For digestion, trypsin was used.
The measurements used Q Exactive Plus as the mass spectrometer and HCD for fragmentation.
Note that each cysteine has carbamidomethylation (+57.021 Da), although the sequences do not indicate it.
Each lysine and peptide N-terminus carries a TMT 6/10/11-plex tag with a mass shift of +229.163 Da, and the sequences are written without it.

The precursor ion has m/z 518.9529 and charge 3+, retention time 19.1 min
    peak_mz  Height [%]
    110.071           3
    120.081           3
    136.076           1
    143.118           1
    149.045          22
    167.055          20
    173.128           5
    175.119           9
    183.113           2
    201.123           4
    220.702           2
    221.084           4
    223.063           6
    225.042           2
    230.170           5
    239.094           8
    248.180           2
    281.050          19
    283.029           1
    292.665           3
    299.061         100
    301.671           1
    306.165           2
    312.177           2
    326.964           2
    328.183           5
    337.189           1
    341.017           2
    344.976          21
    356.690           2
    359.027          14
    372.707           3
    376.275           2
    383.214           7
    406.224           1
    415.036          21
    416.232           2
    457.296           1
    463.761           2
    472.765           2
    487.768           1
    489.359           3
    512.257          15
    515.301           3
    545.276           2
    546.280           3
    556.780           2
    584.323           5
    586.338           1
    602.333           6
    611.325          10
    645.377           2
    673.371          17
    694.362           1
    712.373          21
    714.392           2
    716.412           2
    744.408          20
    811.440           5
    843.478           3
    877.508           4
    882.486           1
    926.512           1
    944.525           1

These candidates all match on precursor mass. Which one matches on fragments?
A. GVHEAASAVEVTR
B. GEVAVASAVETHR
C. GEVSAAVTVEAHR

Candidate C, GEVSAAVTVEAHR.

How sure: 0.99
Peak identities:
imm(H)	110.071
y1	175.119
whole tag	230.170
y5++	306.165
y2	312.177
y6++	356.690
y3	383.214
y7++	406.224
b2	416.232
y4	512.257
b3	515.301
b4-H2O	584.323
b4	602.333
y5	611.325
a5	645.377
b5	673.371
y6-H2O	694.362
y6	712.373
a6	716.412
b6	744.408
y7	811.440
b7	843.478
y8	882.486
b8-H2O	926.512
b8	944.525